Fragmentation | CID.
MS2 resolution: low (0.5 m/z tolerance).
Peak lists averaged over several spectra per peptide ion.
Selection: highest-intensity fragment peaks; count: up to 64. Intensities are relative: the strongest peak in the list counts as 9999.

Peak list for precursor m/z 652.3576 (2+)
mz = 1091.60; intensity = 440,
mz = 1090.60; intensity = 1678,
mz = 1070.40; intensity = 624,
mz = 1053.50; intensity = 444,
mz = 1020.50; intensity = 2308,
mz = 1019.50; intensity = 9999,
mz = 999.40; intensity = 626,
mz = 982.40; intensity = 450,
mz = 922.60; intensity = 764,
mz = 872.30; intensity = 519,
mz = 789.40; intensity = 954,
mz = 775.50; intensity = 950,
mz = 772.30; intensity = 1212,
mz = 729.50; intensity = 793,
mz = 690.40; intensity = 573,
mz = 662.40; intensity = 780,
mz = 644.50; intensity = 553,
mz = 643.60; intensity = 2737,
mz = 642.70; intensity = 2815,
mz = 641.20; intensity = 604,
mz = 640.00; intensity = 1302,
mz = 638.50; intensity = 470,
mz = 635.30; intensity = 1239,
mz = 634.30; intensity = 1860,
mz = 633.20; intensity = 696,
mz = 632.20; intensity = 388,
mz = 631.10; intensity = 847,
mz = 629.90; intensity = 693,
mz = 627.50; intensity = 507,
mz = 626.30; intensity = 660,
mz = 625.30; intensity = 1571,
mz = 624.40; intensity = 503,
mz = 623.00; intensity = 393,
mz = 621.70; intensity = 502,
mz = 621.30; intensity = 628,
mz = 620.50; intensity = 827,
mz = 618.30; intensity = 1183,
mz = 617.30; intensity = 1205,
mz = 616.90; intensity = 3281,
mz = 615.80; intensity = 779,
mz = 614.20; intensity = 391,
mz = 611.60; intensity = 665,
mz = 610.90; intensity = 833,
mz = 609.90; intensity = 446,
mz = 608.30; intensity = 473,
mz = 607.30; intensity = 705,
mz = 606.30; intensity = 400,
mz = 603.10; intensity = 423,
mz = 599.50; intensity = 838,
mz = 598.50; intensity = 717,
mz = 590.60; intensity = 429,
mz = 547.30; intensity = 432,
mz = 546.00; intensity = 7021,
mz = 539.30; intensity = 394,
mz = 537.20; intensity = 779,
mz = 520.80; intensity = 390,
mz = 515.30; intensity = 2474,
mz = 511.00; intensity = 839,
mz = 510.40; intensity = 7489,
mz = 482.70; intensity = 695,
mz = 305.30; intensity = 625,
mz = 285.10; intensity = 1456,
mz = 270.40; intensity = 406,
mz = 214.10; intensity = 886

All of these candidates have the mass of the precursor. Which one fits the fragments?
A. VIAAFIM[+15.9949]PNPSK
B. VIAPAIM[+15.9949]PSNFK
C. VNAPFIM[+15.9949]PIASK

(C)
Matches among the b and y ions: 7 for A, 5 for B and 16 for C.

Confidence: 0.99
Peak identities:
214.10: b(2)
285.10: b(3)
305.30: y(3)
510.40: y(9)++
515.30: y(5)
546.00: y(10)++
624.40: b(6)-H2O
625.30: b(6)-NH3
626.30: b(6)-NH3 M+1
662.40: y(6)
772.30: b(7)-NH3
775.50: y(7)
789.40: b(7)
922.60: y(8)
982.40: b(9)-NH3
999.40: b(9)
1019.50: y(9)
1020.50: y(9) M+1
1053.50: b(10)-NH3
1090.60: y(10)
1091.60: y(10) M+1